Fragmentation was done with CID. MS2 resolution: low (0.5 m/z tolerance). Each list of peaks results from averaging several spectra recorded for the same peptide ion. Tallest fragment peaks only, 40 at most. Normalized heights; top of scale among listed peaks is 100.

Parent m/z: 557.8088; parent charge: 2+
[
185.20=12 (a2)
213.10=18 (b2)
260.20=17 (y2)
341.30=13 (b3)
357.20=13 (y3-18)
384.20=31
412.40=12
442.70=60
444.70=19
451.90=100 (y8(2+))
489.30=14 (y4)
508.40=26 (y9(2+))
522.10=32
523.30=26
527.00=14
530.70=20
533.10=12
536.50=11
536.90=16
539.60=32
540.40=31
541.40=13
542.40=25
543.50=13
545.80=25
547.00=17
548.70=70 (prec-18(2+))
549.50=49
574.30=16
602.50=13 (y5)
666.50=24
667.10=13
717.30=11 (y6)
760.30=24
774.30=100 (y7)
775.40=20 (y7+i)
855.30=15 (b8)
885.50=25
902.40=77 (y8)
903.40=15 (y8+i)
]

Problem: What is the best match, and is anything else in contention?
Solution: VLQGDLNDLK 99%

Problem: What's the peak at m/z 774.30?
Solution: Peak at m/z 774.30, assigned y7: the last 7 residues (GDLNDLK), charge 1+.

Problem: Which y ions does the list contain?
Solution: y2, y4, y5, y6, y7, y8 and y9.